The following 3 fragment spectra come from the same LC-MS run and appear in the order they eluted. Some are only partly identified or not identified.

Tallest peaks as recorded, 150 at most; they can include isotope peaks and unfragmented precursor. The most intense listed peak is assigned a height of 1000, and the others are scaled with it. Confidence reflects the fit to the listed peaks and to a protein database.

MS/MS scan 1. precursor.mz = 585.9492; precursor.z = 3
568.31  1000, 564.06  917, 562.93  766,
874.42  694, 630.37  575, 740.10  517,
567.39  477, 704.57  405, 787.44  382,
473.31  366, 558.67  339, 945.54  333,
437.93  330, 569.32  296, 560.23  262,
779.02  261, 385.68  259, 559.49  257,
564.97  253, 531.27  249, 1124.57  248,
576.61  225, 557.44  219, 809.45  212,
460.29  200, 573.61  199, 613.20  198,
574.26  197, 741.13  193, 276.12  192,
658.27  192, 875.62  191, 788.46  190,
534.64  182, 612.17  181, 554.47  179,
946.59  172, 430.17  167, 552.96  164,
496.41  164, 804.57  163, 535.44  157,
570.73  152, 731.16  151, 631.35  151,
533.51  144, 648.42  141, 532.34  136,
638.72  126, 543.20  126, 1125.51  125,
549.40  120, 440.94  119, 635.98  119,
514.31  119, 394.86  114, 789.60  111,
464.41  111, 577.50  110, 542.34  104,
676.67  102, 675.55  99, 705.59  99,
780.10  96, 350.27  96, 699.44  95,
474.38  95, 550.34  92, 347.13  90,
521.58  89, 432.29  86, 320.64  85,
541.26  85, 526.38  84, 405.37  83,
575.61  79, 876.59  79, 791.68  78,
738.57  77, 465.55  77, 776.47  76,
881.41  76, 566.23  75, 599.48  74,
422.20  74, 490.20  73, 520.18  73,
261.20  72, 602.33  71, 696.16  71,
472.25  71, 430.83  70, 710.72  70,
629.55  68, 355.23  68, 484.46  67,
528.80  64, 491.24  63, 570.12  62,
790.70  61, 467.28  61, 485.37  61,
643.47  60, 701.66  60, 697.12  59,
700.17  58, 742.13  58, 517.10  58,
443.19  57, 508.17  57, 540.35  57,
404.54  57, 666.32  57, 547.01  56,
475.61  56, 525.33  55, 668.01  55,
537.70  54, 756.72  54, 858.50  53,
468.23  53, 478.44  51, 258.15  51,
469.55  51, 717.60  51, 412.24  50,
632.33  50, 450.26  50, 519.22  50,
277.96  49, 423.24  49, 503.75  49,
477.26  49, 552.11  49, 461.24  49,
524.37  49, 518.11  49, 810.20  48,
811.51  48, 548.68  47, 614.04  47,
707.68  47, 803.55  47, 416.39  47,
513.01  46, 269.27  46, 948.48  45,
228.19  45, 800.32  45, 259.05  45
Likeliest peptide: no reliable match

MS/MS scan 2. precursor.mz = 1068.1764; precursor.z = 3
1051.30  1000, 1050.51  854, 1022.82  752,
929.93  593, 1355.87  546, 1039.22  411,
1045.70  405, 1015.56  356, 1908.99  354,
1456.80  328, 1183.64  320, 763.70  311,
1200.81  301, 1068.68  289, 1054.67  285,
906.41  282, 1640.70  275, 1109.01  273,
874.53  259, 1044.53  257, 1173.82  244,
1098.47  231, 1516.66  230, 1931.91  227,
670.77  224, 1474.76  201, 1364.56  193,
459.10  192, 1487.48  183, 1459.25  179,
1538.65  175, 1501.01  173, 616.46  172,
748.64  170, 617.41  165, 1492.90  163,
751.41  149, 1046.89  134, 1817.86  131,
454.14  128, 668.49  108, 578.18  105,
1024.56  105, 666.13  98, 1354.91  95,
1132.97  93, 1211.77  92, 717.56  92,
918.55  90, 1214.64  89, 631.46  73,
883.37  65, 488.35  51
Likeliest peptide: no confident match

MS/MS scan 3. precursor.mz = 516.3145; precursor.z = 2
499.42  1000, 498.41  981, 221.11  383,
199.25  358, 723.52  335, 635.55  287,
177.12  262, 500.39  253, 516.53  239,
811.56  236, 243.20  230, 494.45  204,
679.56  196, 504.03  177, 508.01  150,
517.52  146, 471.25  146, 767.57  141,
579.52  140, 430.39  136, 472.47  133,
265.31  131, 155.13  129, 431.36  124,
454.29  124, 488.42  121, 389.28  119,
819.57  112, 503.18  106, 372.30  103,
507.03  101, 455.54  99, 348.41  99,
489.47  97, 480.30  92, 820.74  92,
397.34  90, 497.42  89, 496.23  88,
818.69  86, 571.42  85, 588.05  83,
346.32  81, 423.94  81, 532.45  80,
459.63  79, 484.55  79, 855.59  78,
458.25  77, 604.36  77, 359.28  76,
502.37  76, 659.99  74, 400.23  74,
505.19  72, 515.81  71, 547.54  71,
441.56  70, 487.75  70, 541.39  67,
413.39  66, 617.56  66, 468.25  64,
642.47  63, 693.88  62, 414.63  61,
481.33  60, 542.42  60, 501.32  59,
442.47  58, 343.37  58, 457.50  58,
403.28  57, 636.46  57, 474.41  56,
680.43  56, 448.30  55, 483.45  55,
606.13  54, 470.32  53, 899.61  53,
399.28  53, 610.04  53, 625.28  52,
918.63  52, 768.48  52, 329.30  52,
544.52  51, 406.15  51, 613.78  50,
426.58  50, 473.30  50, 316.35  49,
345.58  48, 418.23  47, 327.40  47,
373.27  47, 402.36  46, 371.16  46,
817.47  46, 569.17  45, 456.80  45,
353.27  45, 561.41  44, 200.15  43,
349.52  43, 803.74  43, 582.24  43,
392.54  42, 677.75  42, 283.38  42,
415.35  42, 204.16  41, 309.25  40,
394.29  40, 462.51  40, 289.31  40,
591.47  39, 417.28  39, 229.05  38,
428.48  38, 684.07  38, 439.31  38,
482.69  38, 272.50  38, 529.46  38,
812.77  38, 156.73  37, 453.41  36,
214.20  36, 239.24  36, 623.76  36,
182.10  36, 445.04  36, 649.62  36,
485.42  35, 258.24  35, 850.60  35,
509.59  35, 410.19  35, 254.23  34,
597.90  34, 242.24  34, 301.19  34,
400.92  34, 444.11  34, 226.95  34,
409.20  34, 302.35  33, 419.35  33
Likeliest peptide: unassigned

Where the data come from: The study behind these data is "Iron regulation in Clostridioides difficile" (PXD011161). This sample is of Clostridioides difficile 050-P50-2011 origin. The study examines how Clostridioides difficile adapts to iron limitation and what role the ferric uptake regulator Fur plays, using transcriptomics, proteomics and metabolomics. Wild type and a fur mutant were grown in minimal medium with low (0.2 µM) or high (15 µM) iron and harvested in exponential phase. Recorded for this sample: material: cells (cytoplasmic proteome); genotype: wild type; treatment: high iron; dose: 15 µM iron; time: exponential growth phase; medium: Clostridium difficile minimal medium (CDMM). Enzyme used for proteolysis: trypsin. Peptides were fragmented with CID and the spectra were recorded on LTQ Orbitrap Elite. Fragment m/z values are accurate only to about 0.5.